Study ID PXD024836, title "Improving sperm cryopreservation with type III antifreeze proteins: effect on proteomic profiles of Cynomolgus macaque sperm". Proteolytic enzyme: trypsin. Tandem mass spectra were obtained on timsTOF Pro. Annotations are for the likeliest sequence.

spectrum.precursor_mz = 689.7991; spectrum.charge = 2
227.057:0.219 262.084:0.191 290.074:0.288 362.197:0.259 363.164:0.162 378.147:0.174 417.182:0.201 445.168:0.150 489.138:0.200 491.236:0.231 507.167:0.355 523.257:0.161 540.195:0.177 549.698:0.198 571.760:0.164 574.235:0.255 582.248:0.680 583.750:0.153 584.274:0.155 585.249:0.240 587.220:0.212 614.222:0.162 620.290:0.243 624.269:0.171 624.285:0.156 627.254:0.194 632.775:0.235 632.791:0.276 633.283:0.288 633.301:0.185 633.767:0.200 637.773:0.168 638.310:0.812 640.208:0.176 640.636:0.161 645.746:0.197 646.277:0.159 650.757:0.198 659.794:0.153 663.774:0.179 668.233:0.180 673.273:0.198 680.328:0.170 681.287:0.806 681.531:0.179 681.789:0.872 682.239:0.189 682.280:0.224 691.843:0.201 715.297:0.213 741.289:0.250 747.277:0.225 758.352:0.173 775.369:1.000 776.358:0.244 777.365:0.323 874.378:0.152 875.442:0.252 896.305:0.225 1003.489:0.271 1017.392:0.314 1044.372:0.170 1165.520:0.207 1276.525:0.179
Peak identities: 362.197 is y3 +NTK | 491.236 is y4 +E | 638.310 is y5 +F | 775.369 is y6 +H | 1003.489 is y8 +EV | 582.248 is y9++ +C(cam) | 632.791 is y10++ +T | 741.289 is b6 | 1017.392 is b8 +FE | 620.290 is y5-H2O | 758.352 is y6-NH3 | 624.269 is y10-NH3++ | 587.220 is b5-NH3 | 681.287 is parent-NH3++ | 681.789 is parent-NH3++ M+1
Putative peptide: NTC(cam)EVHFENTK [99%]
Molecular formula: C57H87N17O21S
Calculated monoisotopic mass: 1377.5983 Da
Precursor error: -10.6 ppm
Cleavages seen: 7 of 10
Neutral mass: 1377.584 Da
Termini: one end was not made by the enzyme
Residues whose order the peaks leave open: E4-V5, N9-K11